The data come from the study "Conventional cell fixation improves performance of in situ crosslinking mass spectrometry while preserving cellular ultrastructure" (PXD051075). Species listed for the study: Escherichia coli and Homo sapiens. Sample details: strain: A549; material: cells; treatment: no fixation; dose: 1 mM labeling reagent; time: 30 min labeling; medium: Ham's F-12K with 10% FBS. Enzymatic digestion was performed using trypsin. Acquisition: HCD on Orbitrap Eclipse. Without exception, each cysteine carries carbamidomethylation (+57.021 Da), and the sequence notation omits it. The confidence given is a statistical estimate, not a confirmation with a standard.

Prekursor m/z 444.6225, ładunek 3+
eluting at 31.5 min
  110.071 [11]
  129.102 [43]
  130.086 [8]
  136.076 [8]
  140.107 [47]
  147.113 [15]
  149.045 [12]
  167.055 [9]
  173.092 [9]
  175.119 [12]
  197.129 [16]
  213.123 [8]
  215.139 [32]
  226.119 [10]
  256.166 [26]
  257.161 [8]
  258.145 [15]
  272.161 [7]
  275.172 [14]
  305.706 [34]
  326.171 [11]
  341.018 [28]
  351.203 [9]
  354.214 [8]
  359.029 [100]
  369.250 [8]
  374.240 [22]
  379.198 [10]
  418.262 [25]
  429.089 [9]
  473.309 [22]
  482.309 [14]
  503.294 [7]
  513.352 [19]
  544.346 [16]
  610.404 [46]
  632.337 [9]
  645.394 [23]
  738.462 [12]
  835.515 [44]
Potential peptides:
1) AK(+56.03)LKPGAPLRPK | 0.85
Calculated mass: 1330.8449 Da
Precursor mass error: +0.6 ppm
Bonds covered: 7 of 11
Protein match: Filamin-A (FLNA, P21333)
Location: 267-278
Explained peaks: 610.404 [y5+]; 835.515 [y8+]; 129.102 [y1-H2O+]; 305.706 [y5++]; 256.166 [b2+]; 418.262 [y8++]; 513.352 [y4+]; 147.113 [y1+]; 482.309 [y9++]; 738.462 [y7+]; 226.119 [int(PGA)]; 130.086 [y1-NH3+]; 354.214 [int(KPGA)]; 369.250 [b3+]